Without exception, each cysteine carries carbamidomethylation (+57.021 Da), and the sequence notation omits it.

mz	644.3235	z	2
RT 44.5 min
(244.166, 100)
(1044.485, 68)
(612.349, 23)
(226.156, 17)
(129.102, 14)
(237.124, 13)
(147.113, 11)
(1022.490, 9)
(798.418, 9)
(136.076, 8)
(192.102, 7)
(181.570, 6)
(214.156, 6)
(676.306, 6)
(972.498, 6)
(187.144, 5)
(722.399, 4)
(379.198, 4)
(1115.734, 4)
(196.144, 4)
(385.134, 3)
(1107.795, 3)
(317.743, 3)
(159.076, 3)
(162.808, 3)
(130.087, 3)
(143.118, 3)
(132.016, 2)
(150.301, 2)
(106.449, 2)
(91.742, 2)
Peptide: RGGILDGEMDPK - 0.90
Molecular formula: C53H90N16O19S | Calculated mass: 1286.6289 Da | Error: +2.8 ppm | Matched intensity: 71% | Bonds covered: 4 of 11 | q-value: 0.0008 | Organism: Homo sapiens
Fragment assignments: 147.113 [y1], 244.166 [y2], 676.306 [y6], 612.349 [b6], 798.418 [b8], 1044.485 [b10], 129.102 [y1-H2O], 130.087 [y1-NH3], 226.156 [y2-H2O]

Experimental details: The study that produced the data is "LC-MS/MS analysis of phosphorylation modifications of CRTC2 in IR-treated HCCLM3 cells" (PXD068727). Origin (species): Homo sapiens. Experimental condition: strain: HCCLM3; material: cells; treatment: ionizing irradiation; extract: CRTC2 pull-down, tryptic digest. Digestion of the proteins employed trypsin. Measured on Orbitrap Eclipse (HCD).